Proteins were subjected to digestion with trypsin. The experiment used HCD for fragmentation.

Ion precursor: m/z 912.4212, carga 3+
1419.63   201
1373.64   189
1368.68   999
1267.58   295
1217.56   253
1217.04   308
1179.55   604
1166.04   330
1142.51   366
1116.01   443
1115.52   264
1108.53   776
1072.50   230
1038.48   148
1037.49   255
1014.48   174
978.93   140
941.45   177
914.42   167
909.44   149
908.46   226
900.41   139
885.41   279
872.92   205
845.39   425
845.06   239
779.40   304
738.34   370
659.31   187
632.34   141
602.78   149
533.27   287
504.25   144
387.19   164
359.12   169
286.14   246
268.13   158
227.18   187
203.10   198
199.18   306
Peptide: TTTTTSSSSHGGVSAGHAAEEFVASAER
ID confidence: 99%
Other candidates: none found
Mods: none
Monoisotopic mass: 2734.2430 Da
Precursor mass error: -0.5 ppm
Cleavages seen: 15 of 27
Neutral mass: 2734.242 Da
Stretches of unproven order: G11-V13, S14-A15, A24-R28
Assigned peaks:
1419.63   201 <b16>
1373.64   189 <y13>
1368.68   999 <?>
1267.58   295 <?>
1217.56   253 <?>
1217.04   308 <?>
1179.55   604 <y11>
1166.04   330 <y24^2>
1142.51   366 <?>
1116.01   443 <y23^2 M+1>
1115.52   264 <y23^2>
1108.53   776 <y10>
1072.50   230 <?>
1038.48   148 <?>
1037.49   255 <y9>
1014.48   174 <?>
978.93   140 <b21^2>
941.45   177 <y19^2>
914.42   167 <b20^2>
909.44   149 <?>
908.46   226 <y8>
900.41   139 <?>
885.41   279 <?>
872.92   205 <y18^2>
845.39   425 <y26^3 M+1>
845.06   239 <y26^3>
779.40   304 <y7>
738.34   370 <?>
659.31   187 <?>
632.34   141 <y6>
602.78   149 <b13^2>
533.27   287 <y5>
504.25   144 <?>
387.19   164 <b4-H2O>
359.12   169 <?>
286.14   246 <b3-H2O>
268.13   158 <?>
227.18   187 <?>
203.10   198 <b2>
199.18   306 <?>